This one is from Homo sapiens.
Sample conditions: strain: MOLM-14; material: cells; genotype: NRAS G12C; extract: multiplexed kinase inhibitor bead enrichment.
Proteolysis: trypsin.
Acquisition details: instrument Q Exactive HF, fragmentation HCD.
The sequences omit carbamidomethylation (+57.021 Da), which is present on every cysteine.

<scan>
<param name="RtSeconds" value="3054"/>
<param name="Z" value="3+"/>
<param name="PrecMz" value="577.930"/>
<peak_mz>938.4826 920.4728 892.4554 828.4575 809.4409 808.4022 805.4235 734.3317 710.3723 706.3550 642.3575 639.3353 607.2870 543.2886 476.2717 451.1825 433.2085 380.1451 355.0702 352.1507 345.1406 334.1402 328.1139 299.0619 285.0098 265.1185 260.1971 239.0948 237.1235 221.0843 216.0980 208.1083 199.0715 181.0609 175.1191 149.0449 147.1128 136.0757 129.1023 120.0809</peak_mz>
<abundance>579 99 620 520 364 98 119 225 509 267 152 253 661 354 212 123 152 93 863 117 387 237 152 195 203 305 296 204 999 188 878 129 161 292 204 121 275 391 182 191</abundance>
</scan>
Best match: FEQEM[Oxidation]ATAASSSSLEK (low)
Precursor neutral mass: 1730.768 Da
Assignments: 147.1128 y(1) | 476.2717 y(4) | 120.0809 immonium F | 129.1023 y(1)-H2O | 808.4022 y(8)